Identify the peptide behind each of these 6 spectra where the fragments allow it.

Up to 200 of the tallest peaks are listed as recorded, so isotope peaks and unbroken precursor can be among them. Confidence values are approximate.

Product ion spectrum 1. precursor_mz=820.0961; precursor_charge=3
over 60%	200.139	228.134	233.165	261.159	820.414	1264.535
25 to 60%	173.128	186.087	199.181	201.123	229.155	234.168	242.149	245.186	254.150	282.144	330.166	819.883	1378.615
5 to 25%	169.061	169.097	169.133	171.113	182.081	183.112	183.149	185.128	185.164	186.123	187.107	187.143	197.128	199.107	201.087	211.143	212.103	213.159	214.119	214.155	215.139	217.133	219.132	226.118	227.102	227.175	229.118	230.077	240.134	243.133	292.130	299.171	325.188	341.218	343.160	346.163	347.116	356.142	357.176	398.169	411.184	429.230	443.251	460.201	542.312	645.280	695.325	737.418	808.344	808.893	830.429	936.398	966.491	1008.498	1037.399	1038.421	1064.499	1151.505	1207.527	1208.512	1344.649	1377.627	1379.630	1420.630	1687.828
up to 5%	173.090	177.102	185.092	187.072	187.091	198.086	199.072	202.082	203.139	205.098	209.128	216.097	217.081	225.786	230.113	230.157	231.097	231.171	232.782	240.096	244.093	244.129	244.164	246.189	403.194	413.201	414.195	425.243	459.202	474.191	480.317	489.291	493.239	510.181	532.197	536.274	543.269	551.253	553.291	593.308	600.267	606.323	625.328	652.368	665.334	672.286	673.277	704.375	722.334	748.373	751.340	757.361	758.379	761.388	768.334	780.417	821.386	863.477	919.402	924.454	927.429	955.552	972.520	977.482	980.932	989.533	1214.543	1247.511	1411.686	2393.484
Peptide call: GQIC(+57.02)WYQKPGIGLDAINDALLL
Certainty: 90%
Modified residues: carbamidomethylation on C4 | Protein match: Farnesyl pyrophosphate synthase (Fdps, Q920E5) | Protein positions: 114-135 | Measured neutral mass: 2457.266 Da | Stretches of unproven order: G1-Q2, P9-D14, I16-L20
Explained peaks: 169.061 b2-NH3, 186.087 b2, 187.091 b2 13C, 227.175 y2-H2O, 245.186 y2, 246.189 y2 13C, 282.144 b3-NH3, 299.171 b3, 459.202 b4, 645.280 b5, 808.344 b6, 808.893 b14++, 936.398 b7, 1064.499 b8, 1687.828 b15

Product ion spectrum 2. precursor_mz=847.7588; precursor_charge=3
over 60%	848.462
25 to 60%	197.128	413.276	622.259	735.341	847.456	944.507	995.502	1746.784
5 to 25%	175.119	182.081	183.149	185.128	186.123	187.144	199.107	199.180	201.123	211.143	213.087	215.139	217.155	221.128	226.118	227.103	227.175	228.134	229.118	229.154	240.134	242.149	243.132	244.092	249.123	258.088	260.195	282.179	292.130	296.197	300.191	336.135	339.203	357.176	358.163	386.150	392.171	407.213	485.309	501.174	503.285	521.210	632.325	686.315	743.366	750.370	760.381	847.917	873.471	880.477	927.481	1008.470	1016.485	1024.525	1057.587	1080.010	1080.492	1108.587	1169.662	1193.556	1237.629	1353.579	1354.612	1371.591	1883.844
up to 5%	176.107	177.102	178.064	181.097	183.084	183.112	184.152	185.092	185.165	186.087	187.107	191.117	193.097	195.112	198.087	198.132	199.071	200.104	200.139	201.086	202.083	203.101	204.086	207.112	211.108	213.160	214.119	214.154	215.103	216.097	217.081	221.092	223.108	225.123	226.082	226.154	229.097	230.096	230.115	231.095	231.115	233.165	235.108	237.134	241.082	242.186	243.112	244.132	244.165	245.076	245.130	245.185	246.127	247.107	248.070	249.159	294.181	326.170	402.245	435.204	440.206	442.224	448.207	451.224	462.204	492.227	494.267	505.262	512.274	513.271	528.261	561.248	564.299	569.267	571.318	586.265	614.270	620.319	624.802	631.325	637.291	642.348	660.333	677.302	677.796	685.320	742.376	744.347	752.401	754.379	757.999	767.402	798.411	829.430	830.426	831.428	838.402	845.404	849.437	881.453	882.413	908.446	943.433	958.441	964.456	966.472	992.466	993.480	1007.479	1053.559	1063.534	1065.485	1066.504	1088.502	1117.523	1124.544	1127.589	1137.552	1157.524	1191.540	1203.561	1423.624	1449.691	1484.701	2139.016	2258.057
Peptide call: FTEDELKEYESIIAIQENELK
Certainty: 90%
Modified residues: none | Protein match: Nucleobindin-2 (Nucb2, P81117) | Protein positions: 342-362 | Measured neutral mass: 2540.255 Da | Stretches of unproven order: F1-T2, E3-E8, Y9-S11, N18-E19, L20-K21
Explained peaks: 221.128 a2, 231.115 b2-H2O, 242.186 y2-H2O, 249.123 b2, 260.195 y2, 503.285 y4, 632.325 y5, 677.302 b11-H2O++, 677.796 b11-NH3++, 742.376 y6-H2O, 743.366 y6-NH3, 760.381 y6, 845.404 b7-H2O, 873.471 y7, 927.481 y8-NH3, 944.507 y8, 964.456 a8, 992.466 b8, 1057.587 y9, 1353.579 b11-H2O, 1371.591 b11

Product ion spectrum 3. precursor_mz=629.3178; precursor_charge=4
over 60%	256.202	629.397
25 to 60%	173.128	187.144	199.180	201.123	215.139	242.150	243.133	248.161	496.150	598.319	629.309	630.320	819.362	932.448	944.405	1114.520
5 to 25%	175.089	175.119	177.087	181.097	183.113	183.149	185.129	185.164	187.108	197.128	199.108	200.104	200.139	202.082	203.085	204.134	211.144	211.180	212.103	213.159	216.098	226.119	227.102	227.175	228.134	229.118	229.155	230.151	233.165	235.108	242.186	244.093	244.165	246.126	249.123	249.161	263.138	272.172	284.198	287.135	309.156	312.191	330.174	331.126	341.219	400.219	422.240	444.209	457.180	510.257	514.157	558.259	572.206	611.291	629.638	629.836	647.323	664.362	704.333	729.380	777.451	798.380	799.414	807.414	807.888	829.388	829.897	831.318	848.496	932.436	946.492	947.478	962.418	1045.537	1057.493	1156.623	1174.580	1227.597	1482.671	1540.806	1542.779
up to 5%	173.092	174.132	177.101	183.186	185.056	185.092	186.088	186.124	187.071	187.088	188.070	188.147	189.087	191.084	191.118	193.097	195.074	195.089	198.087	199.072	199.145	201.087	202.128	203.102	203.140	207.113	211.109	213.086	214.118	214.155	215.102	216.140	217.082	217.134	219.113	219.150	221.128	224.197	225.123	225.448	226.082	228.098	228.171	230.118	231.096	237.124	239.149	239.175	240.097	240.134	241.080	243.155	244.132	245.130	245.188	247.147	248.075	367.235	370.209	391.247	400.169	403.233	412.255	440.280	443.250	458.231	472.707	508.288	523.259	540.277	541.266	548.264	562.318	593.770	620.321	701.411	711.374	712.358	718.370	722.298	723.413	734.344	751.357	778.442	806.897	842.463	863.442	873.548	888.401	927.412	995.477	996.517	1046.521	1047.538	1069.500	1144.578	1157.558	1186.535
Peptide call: (+57.02)-LLFGHSTEGDILELIDGHFDTK
Certainty: 35%
Next best: LLFGH(+57.02)STEGDILELIDGHFDTK (confidence 20%); LLFGHSTE(+57.02)GDILELIDGHFDTK (confidence 5%)
The site of the modification is ambiguous.
Measured neutral mass: 2513.242 Da
Explained peaks (top candidate): 173.092 y3-H2O++, 230.151 y2-H2O, 248.161 y2, 249.161 y2 13C, 256.202 a2, 284.198 b2, 510.257 y4, 647.323 y5, 704.333 y6, 819.362 y7, 932.448 y8, 1045.537 y9, 1114.520 b10, 1157.558 y10-NH3, 1174.580 y10, 1227.597 b11

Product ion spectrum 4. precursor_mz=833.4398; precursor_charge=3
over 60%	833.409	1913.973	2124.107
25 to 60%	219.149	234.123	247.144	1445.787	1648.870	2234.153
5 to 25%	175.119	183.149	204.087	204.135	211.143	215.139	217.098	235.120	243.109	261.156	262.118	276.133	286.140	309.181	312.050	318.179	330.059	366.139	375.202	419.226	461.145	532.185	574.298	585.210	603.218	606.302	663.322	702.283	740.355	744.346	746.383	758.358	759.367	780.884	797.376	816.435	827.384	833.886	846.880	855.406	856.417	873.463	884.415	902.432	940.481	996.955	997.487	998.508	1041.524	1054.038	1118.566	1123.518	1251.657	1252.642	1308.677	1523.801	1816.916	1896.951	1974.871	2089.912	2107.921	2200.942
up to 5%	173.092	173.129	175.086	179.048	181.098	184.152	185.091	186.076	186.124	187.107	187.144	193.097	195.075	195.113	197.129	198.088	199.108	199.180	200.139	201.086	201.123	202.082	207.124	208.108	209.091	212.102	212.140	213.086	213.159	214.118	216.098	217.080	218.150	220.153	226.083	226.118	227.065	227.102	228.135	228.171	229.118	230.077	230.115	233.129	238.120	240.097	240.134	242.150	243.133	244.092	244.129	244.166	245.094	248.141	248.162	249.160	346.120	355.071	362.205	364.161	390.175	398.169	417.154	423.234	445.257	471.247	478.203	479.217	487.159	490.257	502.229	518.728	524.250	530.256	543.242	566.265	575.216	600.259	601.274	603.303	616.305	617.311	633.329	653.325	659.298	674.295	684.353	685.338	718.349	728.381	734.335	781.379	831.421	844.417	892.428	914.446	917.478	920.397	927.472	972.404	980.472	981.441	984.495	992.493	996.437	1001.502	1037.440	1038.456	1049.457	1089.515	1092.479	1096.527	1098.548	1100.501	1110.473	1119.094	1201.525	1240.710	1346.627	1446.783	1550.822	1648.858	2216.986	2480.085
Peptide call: VFQPLPH(+57.02)ENKPLTLSSYQTNK
Certainty: 40%
Next best: VFQPLPHENK(+57.02)PLTLSSYQTNK (confidence 20%); VFQPLPHE(+57.02)NKPLTLSSYQTNK (confidence 10%)
The site of the modification is ambiguous.
Measured neutral mass: 2497.298 Da
Explained peaks (top candidate): 173.092 y3-NH3++, 219.149 a2, 220.153 a2 13C, 244.129 y2-NH3, 247.144 b2, 261.156 y2, 362.205 y3, 375.202 b3, 490.257 y4, 566.265 internal H(+57.02)ENK, 653.325 y5, 663.322 internal PH(+57.02)ENK, 740.355 y6, 827.384 y7, 940.481 y8, 1041.524 y9, 1054.038 y18-NH3++, 1251.657 y11, 1816.916 y15, 1896.951 y16-NH3, 1913.973 y16, 2124.107 y18, 2234.153 y19-H2O

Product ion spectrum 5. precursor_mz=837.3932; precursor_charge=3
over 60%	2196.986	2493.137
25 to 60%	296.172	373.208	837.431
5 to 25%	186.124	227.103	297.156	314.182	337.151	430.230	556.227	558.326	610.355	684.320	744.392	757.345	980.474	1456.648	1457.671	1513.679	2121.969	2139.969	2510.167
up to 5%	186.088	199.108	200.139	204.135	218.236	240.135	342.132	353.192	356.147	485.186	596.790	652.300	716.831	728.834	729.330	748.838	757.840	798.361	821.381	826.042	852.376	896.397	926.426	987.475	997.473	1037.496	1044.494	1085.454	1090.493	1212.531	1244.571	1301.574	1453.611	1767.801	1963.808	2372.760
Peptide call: QGKPEEEAKPDEQGQDEGKPEK(+57.02)
Certainty: 45%
Next best: QGKPEEEAKPDEQGQDE(+57.02)GKPEK (confidence 15%); QGKPEEEAKPDEQGQDEGK(+57.02)PEK (confidence 10%)
The site of the modification is ambiguous.
Measured neutral mass: 2509.158 Da
Explained peaks (top candidate): 186.088 b2, 186.124 y1-H2O, 204.135 y1, 296.172 b3-H2O, 297.156 b3-NH3, 314.182 b3, 342.132 internal PDE, 356.147 internal PEE, 430.230 y3, 485.186 internal PEEE, 556.227 internal PEEEA, 558.326 y4, 652.300 b6-NH3, 684.320 internal PEEEAK, 744.392 y6, 748.838 y13-NH3++, 757.345 y13++, 757.840 y13++ 13C, 798.361 b7, 821.381 y14++, 852.376 b8-NH3, 980.474 b9-NH3, 987.475 y8, 1044.494 y9, 1090.493 y19-NH3++, 1513.679 y13, 2196.986 y19, 2510.167 precursor

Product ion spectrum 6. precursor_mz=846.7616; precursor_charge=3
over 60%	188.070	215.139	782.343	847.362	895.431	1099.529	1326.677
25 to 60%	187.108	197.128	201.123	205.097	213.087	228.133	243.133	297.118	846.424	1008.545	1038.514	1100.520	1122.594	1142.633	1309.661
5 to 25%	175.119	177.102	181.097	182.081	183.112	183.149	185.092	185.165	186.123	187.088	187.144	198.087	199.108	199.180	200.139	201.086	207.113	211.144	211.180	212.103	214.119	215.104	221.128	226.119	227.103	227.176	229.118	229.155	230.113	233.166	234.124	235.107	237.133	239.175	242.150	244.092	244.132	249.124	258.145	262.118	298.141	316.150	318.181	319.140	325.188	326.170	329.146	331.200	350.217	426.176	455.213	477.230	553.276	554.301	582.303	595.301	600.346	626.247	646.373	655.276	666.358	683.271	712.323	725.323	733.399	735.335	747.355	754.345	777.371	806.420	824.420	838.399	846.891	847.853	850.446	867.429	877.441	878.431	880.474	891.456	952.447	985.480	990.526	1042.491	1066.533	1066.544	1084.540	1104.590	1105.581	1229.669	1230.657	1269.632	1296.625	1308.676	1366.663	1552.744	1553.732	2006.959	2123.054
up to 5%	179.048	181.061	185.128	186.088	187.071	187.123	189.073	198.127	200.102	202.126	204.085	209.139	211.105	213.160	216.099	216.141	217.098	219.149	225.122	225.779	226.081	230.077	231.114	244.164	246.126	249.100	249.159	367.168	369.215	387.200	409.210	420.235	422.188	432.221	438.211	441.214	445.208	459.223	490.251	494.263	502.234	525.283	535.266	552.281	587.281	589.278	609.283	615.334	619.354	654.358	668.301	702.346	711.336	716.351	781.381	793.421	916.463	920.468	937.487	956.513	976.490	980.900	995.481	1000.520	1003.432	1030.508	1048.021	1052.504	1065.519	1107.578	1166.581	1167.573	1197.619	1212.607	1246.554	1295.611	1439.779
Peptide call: ELFSPLHALNFGIGGDSTQHVLW
Certainty: 99%
Modified residues: none | Protein match: Platelet-activating factor acetylhydrolase IB subunit alpha1 (Pafah1b3, Q61205) | Protein positions: 61-83 | Measured neutral mass: 2537.263 Da | Stretches of unproven order: E1-L2, F3-S4, P5-H7, A8-L9, D16-S17, T18-Q19, H20-V21
Explained peaks: 205.097 y1, 215.139 a2, 216.141 a2 13C, 225.122 b2-H2O, 228.133 internal GIG, 230.077 internal GGD, 243.133 b2, 318.181 y2, 319.140 internal NFG, 350.217 internal HVL, 432.221 internal LNFG, 459.223 b4-H2O, 477.230 b4, 553.276 b10-NH3++, 554.301 y4, 806.420 b7-H2O, 824.420 b7, 877.441 b8-H2O, 878.431 b17++, 985.480 y8, 990.526 b9-H2O, 1008.545 b9, 1042.491 y9, 1052.504 b20-H2O++, 1066.533 y20-NH3++, 1099.529 y10, 1104.590 b10-H2O, 1122.594 b10, 1212.607 y11, 1269.632 y12, 1308.676 b12-H2O, 1309.661 b12-NH3, 1326.677 b12, 1439.779 b13

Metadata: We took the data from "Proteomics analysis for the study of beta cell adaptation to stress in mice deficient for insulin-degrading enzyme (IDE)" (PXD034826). The sample derives from Mus musculus. Protein digestion was performed with trypsin. Spectra were acquired on timsTOF. Where isotope peaks gave a fragment's charge, it was converted to its singly charged m/z.